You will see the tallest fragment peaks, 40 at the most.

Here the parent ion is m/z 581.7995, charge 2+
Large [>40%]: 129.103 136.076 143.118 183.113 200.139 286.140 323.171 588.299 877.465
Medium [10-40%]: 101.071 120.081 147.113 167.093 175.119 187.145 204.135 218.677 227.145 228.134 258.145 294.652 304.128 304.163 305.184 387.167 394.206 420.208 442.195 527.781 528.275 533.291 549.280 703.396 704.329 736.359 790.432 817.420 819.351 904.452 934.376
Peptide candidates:
* [Carbamidomethyl]-LDSSAVLDTGK | 40%
* LD[Carbamidomethyl]SSAVLDTGK | 35%
* something else | 25%
Measured neutral mass: 1161.584 Da
Identified fragments (first sequence): 147.113 [y(1)], 204.135 [y(2)], 305.184 [y(3)], 420.208 [y(4)], 533.291 [y(5)], 703.396 [y(7)], 790.432 [y(8)], 877.465 [y(9)], 286.140 [b(2)], 129.103 [y(1)-H2O], 442.195 [b(4)-H2O], 143.118 [a(1)], 258.145 [a(2)]

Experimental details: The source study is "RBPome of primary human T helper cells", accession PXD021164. Sampled organism(s): Homo sapiens. Experimental condition: material: CD4+ T helper cells (TH0 culture); treatment: UV crosslinking; extract: oligo-dT RNA interactome capture eluate, RNase treated. Digestion protease: trypsin. Instrument: Q Exactive HF (fragmentation by HCD).